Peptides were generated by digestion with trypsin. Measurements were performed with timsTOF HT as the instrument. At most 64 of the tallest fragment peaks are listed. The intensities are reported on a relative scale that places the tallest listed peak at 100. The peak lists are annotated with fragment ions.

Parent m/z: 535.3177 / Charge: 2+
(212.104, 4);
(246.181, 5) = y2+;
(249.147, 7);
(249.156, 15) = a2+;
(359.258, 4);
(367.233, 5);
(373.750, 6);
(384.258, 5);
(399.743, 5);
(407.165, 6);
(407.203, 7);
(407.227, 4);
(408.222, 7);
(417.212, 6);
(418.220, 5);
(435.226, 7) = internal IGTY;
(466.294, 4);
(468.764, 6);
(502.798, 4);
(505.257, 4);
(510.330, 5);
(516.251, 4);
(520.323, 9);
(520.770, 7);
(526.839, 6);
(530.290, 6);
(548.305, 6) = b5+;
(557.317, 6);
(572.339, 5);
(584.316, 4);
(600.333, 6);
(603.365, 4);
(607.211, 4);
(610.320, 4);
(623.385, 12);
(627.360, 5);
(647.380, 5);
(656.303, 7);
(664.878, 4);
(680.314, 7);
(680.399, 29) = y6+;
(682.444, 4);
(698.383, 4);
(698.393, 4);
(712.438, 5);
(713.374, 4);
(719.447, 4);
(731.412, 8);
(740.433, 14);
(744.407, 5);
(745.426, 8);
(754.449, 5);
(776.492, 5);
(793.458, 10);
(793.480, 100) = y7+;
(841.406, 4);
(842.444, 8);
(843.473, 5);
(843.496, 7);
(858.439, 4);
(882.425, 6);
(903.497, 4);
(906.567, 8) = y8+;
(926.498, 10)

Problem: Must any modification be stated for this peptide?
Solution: No, nothing to report.

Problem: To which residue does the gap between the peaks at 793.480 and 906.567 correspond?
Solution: Difference 113.087, in line with leucine or isoleucine (L/I) (residue mass 113.084).

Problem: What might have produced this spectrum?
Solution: YIIGTYIVK (secure)

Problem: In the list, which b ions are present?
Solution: b5.